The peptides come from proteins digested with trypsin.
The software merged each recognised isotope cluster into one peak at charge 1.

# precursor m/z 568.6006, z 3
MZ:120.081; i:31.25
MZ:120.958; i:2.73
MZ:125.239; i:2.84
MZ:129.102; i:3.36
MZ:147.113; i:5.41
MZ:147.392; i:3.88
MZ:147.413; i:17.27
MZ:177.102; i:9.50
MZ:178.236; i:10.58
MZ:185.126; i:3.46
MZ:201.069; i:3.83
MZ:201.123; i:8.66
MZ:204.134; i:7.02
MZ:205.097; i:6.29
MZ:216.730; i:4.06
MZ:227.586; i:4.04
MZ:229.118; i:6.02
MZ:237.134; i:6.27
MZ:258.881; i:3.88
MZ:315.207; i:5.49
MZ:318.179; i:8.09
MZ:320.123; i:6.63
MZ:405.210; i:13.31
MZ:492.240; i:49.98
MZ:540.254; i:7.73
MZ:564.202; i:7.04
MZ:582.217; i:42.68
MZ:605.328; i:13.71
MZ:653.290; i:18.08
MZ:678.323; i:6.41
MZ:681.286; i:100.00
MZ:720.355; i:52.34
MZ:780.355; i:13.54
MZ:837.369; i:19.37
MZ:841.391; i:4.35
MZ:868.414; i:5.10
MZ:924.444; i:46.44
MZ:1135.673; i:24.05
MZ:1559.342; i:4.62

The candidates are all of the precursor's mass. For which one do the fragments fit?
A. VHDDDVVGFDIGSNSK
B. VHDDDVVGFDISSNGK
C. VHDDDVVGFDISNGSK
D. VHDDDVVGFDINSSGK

B, i.e. VHDDDVVGFDISSNGK. Looking at matched b and y ions, we get 10 for A, 13 for B, 11 for C and 11 for D.

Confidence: 0.99
Peak annotations: {"immonium F": 120.081, "y1-H2O": 129.102, "y1": 147.113, "GF-CO internal": 177.102, "IS internal": 201.123, "y2": 204.134, "GF internal": 205.097, "DI internal": 229.118, "b2": 237.134, "y3": 318.179, "GFD internal": 320.123, "y4": 405.210, "y5": 492.240, "b5-H2O": 564.202, "b5": 582.217, "y6": 605.328, "a6": 653.290, "b6": 681.286, "y7": 720.355, "b7": 780.355, "b8": 837.369, "y9": 924.444}